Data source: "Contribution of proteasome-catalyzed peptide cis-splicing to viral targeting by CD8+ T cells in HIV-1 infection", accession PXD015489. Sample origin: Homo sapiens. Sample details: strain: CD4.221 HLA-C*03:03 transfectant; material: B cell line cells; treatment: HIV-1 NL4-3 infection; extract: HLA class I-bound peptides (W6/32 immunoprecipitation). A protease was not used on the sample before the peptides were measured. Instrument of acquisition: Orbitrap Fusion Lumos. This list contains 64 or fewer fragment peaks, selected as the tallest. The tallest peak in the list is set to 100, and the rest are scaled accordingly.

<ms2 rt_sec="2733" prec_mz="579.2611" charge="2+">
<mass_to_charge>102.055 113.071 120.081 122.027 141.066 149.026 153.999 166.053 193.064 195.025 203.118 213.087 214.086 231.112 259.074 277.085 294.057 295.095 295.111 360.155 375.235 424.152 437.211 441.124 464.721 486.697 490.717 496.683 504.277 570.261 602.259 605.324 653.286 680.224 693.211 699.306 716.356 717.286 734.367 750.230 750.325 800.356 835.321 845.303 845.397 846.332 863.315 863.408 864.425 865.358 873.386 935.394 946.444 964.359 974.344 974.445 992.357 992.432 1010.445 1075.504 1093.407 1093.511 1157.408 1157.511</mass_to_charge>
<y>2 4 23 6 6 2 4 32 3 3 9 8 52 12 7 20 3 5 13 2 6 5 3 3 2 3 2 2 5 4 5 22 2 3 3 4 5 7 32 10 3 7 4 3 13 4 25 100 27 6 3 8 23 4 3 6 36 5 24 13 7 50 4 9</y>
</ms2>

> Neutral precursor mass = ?
(m/z − 1.00728) × 2 = 1156.508 Da.

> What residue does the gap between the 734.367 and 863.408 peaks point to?
For a gap of 129.041, the match is glutamate (E), with residue mass 129.043.

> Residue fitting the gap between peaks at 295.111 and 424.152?
Observed 129.041, residue mass 129.043, matched to glutamate (E).

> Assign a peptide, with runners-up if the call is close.
FM[Oxidation]EETERSL
Estimated probability: 0.99

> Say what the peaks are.
102.055  imm. E
120.081  imm. F
231.112  b2-CH4SO
295.111  b2
360.155  b3-CH4SO
375.235  y3
424.152  b3
504.277  y4
605.324  y5
716.356  y6-H2O
734.367  y6
845.397  y7-H2O
863.408  y7
946.444  y8-CH4SO
992.432  y8-H2O
1010.445  y8
1157.511  precursor

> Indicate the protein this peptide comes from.
T-complex protein 1 subunit eta (CCT7, Q99832), residues 381 to 389.